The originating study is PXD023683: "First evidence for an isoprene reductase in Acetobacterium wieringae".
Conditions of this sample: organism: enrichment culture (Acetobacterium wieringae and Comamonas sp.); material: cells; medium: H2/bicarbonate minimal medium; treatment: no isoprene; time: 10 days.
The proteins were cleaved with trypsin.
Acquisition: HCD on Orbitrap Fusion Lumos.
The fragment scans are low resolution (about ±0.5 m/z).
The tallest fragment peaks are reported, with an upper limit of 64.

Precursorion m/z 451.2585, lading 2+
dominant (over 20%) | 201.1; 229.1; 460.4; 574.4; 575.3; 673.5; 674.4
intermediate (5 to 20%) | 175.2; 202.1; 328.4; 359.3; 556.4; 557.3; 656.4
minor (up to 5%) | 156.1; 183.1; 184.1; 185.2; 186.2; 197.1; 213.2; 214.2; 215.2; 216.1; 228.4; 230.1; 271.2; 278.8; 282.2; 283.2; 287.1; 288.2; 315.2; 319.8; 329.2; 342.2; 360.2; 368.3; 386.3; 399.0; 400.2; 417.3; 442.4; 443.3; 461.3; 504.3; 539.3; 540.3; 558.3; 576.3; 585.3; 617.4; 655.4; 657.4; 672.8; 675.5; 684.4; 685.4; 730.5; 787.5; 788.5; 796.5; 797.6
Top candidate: DLVNTAIR
Assignment confidence: near certain
Mods: none; Intensity explained: 83%; Cleavages seen: 6 of 7; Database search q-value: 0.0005; Neutral mass: 900.502 Da; Residues whose order the peaks leave open: D1-L2
Explained peaks:
175.2	y1
288.2	y2
359.3	y3
460.4	y4
574.4	y5
673.5	y6
229.1	b2
271.2	y2-NH3
342.2	y3-NH3
556.4	y5-H2O
557.3	y5-NH3
655.4	y6-H2O
656.4	y6-NH3
201.1	a2
360.2	y3 isotope
461.3	y4 isotope
558.3	y5-NH3 isotope
575.3	y5 isotope
657.4	y6-NH3 isotope
674.4	y6 isotope